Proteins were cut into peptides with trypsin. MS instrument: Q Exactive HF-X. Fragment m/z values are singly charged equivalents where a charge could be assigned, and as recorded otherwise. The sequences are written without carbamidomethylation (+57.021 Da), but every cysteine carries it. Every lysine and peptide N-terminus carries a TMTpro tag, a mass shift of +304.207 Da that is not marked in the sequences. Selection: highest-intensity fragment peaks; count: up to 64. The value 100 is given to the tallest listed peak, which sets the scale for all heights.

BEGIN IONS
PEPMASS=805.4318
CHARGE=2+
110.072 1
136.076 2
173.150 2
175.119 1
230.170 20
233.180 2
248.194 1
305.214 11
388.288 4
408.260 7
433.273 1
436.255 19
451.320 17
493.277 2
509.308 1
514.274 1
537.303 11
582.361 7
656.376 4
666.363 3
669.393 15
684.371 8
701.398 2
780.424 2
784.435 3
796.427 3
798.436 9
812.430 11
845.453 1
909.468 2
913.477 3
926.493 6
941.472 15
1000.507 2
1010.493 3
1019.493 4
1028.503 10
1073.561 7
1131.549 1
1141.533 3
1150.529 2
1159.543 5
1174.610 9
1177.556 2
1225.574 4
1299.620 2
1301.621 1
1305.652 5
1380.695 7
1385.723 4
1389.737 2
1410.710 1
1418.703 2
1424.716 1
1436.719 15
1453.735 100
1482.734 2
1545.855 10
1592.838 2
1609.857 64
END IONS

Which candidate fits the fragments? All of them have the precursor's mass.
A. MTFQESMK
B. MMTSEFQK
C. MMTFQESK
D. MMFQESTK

Best fit: A

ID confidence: 99%
Matched peaks:
305.214 → cleaved tag
408.260 → a1
436.255 → b1
451.320 → y1
509.308 → a2
537.303 → b2
582.361 → y2
656.376 → a3
666.363 → b3-H2O
669.393 → y3
684.371 → b3
780.424 → y4-H2O
784.435 → a4
796.427 → parent-H2O++
798.436 → y4
812.430 → b4
909.468 → y5-NH3
913.477 → a5
926.493 → y5
941.472 → b5
1000.507 → a6
1010.493 → b6-H2O
1028.503 → b6
1073.561 → y6
1131.549 → a7
1141.533 → b7-H2O
1159.543 → b7
1174.610 → y7
1609.857 → parent